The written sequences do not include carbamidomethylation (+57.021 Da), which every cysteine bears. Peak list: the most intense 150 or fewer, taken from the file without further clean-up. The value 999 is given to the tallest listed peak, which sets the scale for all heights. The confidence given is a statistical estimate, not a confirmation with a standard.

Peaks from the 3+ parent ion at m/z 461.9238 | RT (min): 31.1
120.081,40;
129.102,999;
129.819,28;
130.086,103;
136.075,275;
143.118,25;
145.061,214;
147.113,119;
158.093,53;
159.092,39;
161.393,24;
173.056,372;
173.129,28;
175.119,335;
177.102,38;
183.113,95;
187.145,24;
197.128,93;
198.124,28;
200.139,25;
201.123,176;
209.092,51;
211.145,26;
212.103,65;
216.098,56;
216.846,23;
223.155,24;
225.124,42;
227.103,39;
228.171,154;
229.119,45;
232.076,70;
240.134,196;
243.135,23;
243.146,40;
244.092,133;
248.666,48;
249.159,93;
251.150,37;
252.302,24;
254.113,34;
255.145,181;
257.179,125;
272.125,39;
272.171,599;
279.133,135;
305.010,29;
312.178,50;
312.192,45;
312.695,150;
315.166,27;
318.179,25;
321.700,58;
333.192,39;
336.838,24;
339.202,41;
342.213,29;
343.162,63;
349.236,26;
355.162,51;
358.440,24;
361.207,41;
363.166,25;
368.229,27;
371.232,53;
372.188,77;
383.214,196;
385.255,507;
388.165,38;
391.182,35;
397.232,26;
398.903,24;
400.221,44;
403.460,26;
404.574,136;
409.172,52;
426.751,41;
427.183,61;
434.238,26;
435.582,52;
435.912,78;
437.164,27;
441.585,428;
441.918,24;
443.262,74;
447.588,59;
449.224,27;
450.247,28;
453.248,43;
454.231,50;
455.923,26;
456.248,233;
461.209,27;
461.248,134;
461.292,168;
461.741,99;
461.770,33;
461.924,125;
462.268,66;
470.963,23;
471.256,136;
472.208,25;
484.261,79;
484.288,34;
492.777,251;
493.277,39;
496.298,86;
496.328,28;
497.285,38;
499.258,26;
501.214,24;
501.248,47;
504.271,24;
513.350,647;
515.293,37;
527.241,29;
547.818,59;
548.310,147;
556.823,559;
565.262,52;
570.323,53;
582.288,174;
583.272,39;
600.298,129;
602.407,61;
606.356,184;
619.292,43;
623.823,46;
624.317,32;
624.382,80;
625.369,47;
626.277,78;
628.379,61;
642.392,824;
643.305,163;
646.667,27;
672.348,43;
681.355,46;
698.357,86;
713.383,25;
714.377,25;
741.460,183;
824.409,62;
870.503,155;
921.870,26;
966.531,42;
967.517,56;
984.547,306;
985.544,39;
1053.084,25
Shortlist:
- (carb)-EVKNEVEKLPR (prob. 0.99)
PTMs: carbamylation on the N-terminus
Formula: C59H102N18O20
Theoretical neutral mass: 1382.7518 Da
Precursor mass error: -1.6 ppm
Cleavages seen: 10 of 10
Protein: Serine/threonine-protein kinase 10 (STK10, O94804)
Protein's organism: Homo sapiens
Peak labels:
m/z 145.061: a1
m/z 158.093: y1-NH3
m/z 173.056: b1
m/z 175.119: y1
m/z 201.123: int(EV-CO)
m/z 211.145: int(LP)
m/z 216.098: int(NE-CO)
m/z 228.171: int(VK)
m/z 229.119: int(EV)
m/z 243.146: int(KN)
m/z 244.092: int(NE)
m/z 248.666: y4-NH3(2+)
m/z 254.113: b2-H2O
m/z 255.145: y2-NH3
m/z 257.179: y4(2+)
m/z 272.125: b2
m/z 272.171: y2
m/z 312.695: y5-H2O(2+)
m/z 321.700: y5(2+)
m/z 342.213: int(VKN)
m/z 343.162: int(NEV)
m/z 368.229: y3-NH3
m/z 371.232: y6(2+)
m/z 372.188: int(KNE)
m/z 385.255: y3
m/z 400.221: b3
m/z 404.574: y10(3+)
m/z 426.751: y7-H2O(2+)
m/z 455.923: p-H2O(3+)
m/z 456.248: p-NH3(3+)
m/z 461.924: p(3+)
m/z 471.256: int(VKNE)
m/z 484.261: y8-NH3(2+)
m/z 492.777: y8(2+)
m/z 493.277: y8(2+) M+1
m/z 496.328: y4-NH3
m/z 513.350: y4
m/z 547.818: y9-H2O(2+)
m/z 548.310: y9-NH3(2+)
m/z 556.823: y9(2+)
m/z 606.356: y10(2+)
m/z 624.382: y5-H2O
m/z 625.369: y5-NH3
m/z 626.277: b5-NH3
m/z 642.392: y5
m/z 643.305: b5
m/z 741.460: y6
m/z 870.503: y7
m/z 966.531: y8-H2O
m/z 967.517: y8-NH3
m/z 984.547: y8
m/z 985.544: y8 M+1

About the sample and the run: Species of origin: Homo sapiens. Sample details: clinical group: histologically normal; time: fetal; material: testis; extract: basic reversed-phase peptide fractionation; method: basic reversed-phase fractionation, LTQ Orbitrap Elite; fraction: 09. Digested with trypsin. Dissociation method: HCD.